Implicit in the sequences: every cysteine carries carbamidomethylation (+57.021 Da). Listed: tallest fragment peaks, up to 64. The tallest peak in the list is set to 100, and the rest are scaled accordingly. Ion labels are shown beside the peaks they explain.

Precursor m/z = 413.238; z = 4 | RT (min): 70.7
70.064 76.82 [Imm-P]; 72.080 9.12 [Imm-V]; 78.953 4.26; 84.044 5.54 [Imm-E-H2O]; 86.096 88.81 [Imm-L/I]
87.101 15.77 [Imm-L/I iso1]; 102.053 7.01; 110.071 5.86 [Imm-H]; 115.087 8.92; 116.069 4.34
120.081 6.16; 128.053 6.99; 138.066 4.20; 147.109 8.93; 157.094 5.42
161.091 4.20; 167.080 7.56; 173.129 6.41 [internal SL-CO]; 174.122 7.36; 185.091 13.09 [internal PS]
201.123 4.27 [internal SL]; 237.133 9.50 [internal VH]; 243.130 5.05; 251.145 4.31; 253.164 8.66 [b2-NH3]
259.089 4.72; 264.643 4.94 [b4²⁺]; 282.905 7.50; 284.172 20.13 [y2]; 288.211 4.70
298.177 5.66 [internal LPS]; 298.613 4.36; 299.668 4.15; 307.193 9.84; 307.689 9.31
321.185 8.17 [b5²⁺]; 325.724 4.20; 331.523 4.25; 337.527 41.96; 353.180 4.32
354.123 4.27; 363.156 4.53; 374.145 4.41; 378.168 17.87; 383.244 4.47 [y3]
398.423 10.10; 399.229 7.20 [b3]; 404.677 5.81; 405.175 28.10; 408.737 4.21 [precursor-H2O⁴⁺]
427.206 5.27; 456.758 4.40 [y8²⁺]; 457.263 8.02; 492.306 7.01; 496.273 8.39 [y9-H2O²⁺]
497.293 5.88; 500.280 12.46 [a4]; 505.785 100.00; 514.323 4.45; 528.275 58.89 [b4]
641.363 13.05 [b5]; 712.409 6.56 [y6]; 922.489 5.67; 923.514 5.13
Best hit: LREELPSLESLVHK
Estimated confidence: very high, 99%
Runners-up: none
Formula: C73H124N20O23 | Explained intensity: 50% | Measured neutral mass: 1648.923 Da | Order taken from the database: L1-E3, S7-L8, E9-L11, H13-K14

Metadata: The origin of the sample is Haloferax mediterranei ATCC 33500. The sample: strain: R-4 (ATCC 33500); material: membrane fraction (detergent micelles); genotype: wild type; treatment: anaerobic with 50 mM nitrate (denitrifying); time: 6 days anaerobic incubation; medium: 20% salt water with 0.5% yeast extract; extract: Triton X-100 solubilised membrane proteins; method: reversed-phase peptide LC, positive ESI QTOF, Auto MS/MS. Protease: trypsin. MS2 fragmentation method: CID.